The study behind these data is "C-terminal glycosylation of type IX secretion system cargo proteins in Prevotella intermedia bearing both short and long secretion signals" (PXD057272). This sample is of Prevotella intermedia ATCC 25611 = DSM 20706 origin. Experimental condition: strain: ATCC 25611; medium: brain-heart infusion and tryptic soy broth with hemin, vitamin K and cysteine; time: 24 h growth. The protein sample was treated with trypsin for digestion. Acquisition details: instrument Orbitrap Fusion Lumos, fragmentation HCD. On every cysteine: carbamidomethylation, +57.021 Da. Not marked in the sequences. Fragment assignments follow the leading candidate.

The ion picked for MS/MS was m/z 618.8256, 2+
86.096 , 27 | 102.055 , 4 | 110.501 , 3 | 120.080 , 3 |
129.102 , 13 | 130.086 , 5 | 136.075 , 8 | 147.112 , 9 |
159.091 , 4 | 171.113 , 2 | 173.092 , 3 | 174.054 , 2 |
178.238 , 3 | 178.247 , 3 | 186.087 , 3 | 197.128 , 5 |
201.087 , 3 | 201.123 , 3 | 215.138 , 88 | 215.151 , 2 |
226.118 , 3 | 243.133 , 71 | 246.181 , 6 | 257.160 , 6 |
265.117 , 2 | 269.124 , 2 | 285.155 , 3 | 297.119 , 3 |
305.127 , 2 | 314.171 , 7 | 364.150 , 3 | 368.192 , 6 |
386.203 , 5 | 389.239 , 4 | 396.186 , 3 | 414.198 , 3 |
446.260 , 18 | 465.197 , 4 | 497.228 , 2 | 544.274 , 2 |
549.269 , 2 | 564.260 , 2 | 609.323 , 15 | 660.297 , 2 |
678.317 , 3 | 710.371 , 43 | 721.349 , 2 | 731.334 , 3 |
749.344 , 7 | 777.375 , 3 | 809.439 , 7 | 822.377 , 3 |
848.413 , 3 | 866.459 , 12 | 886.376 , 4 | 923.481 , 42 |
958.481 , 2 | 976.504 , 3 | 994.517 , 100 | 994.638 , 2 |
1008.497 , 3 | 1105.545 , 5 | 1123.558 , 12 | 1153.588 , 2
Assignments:
mz,ion
86.096,imm L/I
102.055,imm E
129.102,y1-H2O
130.086,y1-NH3
136.075,imm Y
147.112,y1
173.092,int. EA-CO
186.087,int. AGG
201.087,int. EA
201.123,int. VT
215.138,a2
243.133,b2
246.181,y2
265.117,int. TY
285.155,int. AGGV
314.171,b3
364.150,int. YGE[+14.0157]
389.239,y3
446.260,y4
465.197,int. TYGE[+14.0157]
609.323,y5
710.371,y6
809.439,y7
848.413,b9
866.459,y8
923.481,y9
976.504,y10-H2O
994.517,y10
1105.545,y11-H2O
1123.558,y11
Putative IDs: {"LEAGGVTYGE[+14.0157]VK": "90%"}
Chemical formula: C55H89N13O19
Theoretical neutral mass: 1235.6398 Da
Mass error: -2.5 ppm
Share of listed intensity explained: 83%
Backbone bonds with an ion: 11 of 11
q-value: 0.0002
Observed mass: 1235.637 Da